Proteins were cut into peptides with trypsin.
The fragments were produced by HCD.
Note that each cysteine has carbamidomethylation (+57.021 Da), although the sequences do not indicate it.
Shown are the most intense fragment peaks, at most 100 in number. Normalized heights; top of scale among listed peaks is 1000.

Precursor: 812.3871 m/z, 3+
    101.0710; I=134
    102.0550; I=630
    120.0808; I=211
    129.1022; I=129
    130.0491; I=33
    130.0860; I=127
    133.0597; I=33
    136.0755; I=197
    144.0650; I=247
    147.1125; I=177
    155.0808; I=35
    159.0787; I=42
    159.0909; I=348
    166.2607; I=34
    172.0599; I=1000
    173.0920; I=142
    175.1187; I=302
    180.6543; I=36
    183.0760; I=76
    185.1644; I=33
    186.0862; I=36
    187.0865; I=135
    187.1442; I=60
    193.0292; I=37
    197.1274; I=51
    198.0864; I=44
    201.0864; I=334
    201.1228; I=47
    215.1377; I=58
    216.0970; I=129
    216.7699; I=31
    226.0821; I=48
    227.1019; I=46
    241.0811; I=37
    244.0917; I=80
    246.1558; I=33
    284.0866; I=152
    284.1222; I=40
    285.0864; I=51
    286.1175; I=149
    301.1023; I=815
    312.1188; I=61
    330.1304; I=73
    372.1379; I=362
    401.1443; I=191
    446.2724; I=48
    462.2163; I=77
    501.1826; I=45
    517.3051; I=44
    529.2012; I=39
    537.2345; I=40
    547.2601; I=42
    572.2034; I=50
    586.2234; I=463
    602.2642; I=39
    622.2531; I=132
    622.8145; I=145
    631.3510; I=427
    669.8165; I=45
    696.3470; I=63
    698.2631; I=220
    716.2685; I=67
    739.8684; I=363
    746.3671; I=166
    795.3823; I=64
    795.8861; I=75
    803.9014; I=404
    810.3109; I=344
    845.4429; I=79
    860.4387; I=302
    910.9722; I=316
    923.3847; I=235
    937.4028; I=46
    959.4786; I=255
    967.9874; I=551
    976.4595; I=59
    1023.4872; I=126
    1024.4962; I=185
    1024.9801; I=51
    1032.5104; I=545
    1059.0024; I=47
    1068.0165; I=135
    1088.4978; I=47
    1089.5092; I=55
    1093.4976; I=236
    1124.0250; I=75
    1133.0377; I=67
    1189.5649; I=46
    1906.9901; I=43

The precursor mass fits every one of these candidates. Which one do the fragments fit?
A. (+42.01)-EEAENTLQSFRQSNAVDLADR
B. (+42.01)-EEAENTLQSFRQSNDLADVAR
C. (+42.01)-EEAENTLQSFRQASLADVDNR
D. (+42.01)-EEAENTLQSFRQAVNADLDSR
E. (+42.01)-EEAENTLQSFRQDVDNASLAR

Answer E: (+42.01)-EEAENTLQSFRQDVDNASLAR.

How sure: very strong
Identified fragments:
  101.0710 immonium Q
  102.0550 immonium E
  120.0808 immonium F
  144.0650 a1
  172.0599 b1
  173.0920 int EA-CO
  175.1187 y1
  183.0760 int EA-H2O
  186.0862 int NA
  187.1442 int TL-CO
  197.1274 int TL-H2O
  198.0864 int NT-H2O
  201.0864 int EA
  201.1228 int SL
  215.1377 int TL
  216.0970 int NT
  226.0821 int EN-H2O
  244.0917 int EN
  246.1558 y2
  301.1023 b2
  312.1188 int EAE-H2O
  330.1304 int EAE
  372.1379 b3
  446.2724 y4
  501.1826 b4
  517.3051 y5
  547.2601 int FRQD
  622.8145 y11 2+
  631.3510 y6
  696.3470 y12 2+
  698.2631 b6-H2O
  716.2685 b6
  739.8684 y13 2+
  746.3671 y7
  795.3823 y14-NH3 2+
  795.8861 y14-NH3 2+ isotope
  803.9014 y14 2+
  845.4429 y8
  860.4387 y15 2+
  910.9722 y16 2+
  959.4786 y17-NH3 2+
  967.9874 y17 2+
  1023.4872 y18-H2O 2+
  1032.5104 y18 2+
  1059.0024 y19-H2O 2+
  1068.0165 y19 2+
  1124.0250 y20-NH3 2+